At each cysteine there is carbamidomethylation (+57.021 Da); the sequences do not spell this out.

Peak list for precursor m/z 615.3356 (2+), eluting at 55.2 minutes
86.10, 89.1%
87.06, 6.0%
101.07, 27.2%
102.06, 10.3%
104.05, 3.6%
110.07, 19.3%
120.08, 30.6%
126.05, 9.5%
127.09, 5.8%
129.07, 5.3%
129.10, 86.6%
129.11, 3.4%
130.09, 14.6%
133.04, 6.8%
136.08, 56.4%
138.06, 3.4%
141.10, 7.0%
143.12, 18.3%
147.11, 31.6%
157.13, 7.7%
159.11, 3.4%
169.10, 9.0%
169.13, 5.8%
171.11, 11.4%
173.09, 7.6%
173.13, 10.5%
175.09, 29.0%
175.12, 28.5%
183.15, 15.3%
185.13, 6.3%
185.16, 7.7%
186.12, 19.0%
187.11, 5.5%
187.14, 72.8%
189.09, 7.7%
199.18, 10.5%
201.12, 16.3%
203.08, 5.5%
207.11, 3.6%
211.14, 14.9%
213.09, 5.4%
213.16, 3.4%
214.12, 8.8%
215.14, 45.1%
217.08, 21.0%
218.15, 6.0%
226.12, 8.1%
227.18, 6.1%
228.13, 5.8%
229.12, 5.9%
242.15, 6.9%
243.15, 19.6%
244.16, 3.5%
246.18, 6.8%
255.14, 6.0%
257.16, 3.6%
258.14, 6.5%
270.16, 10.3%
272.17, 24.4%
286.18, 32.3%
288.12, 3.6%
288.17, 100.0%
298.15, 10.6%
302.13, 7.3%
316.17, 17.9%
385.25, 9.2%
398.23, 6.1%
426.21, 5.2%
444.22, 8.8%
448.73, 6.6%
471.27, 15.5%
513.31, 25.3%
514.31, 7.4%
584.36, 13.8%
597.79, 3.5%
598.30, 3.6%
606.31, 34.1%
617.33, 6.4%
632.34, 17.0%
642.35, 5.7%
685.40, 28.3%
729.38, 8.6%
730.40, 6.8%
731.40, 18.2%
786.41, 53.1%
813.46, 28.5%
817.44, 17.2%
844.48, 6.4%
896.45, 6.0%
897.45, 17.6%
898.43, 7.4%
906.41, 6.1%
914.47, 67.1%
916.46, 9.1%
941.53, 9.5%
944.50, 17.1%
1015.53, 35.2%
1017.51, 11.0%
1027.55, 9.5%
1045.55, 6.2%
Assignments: 175.12: y1 +R, 513.31: y4 +PQI, 584.36: y5 +A, 685.40: y6 +T, 813.46: y7 +Q, 944.50: y8 +M, 1015.53: y9 +A, 215.14: b2 +TI, 286.18: b3 +A, 398.23: y7-H2O²⁺, 187.14: a2, 86.10: Imm-L/I, 101.07: Imm-Q, 104.05: Imm-M, 129.11: Imm-R
ID: TIAMQTAPQIR
ID confidence: 0.99
PTMs: none
Mass error: -2.6 ppm
Neutral mass: 1228.657 Da

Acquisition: Digestion protease: trypsin.